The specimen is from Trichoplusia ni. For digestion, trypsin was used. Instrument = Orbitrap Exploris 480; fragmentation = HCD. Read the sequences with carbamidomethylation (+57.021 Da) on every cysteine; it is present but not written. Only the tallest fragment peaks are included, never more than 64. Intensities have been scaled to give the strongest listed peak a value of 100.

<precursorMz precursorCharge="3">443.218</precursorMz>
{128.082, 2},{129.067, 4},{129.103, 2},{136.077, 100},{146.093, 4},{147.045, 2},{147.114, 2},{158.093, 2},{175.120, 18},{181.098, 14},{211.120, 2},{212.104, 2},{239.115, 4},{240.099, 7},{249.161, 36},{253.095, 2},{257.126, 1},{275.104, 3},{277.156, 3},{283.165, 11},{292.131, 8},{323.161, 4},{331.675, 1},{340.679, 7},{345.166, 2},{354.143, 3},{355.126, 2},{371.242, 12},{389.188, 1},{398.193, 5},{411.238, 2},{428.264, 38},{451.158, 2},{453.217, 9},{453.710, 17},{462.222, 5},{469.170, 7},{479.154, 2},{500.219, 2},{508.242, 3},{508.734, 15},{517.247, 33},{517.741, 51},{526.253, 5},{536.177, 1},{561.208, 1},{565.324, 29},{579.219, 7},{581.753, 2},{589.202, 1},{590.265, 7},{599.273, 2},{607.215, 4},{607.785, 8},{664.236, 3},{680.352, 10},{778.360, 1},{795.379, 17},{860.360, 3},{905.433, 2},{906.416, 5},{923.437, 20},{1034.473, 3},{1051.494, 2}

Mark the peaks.
175.120 y1 +R, 371.242 y3 +PV, 428.264 y4 +G, 565.324 y5 +H, 283.165 y5^2, 680.352 y6 +D, 340.679 y6^2, 795.379 y7 +D, 398.193 y7^2, 923.437 y8 +Q, 462.222 y8^2, 1051.494 y9 +Q, 526.253 y9^2, 607.785 y10^2 +Y, 277.156 b2 +LY, 158.093 y1-NH3, 411.238 y4-NH3, 331.675 y6-H2O^2, 389.188 y7-H2O^2, 905.433 y8-H2O, 906.416 y8-NH3, 453.217 y8-H2O^2, 453.710 y8-NH3^2, 1034.473 y9-NH3, 517.247 y9-H2O^2, 517.741 y9-NH3^2, 599.273 y10-NH3^2, 249.161 a2, 253.095 int DH, 257.126 int QQ, 292.131 int YQ, 136.077 imm(Y)

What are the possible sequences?
LYQQDDHGPVR
Estimated confidence: 99%

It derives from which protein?
Dynactin subunit 1 (LOC113492373, A0A7E5VBP3), residues 893 to 903.

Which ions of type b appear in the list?
b2.

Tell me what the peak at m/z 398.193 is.
The peak at m/z 398.193 is the ion y7^2, which here means the last 7 residues (DDHGPVR), charge 2+.